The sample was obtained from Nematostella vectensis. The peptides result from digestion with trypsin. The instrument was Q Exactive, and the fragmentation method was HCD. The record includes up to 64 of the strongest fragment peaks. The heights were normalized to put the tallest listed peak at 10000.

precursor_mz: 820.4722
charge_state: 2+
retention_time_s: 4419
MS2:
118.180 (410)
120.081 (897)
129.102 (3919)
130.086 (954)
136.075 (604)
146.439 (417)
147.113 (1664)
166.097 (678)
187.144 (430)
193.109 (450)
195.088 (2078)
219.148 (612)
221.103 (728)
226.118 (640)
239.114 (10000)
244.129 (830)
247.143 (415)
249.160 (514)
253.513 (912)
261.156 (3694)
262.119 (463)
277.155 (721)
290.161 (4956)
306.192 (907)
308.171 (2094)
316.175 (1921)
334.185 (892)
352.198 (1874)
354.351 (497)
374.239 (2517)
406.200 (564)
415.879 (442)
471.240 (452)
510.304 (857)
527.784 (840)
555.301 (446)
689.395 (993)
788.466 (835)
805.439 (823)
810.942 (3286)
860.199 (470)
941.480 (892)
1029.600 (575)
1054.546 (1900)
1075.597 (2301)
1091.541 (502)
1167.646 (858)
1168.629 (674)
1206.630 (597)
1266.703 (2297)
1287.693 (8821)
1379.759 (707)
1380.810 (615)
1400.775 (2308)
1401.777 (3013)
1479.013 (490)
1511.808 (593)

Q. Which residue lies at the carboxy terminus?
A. That is lysine (K).

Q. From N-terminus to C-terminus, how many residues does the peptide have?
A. 16 residues in total.

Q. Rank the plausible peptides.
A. KGGPGITQSDLLVINK
Assignment confidence: near certain

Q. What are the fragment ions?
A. 147.113 y1, 261.156 y2, 374.239 y3, 1029.600 y9, 510.304 b6, 941.480 b10, 471.240 b10^2, 1054.546 b11, 527.784 b11^2, 1167.646 b12, 1266.703 b13, 129.102 y1-H2O, 130.086 y1-NH3, 244.129 y2-NH3, 226.118 b3-NH3

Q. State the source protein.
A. CobW/HypB/UreG nucleotide-binding domain-containing protein (NEMVEDRAFT_v1g110033, A7S9M1), residues 165 to 180; the same sequence is also encoded elsewhere (other genes: 1).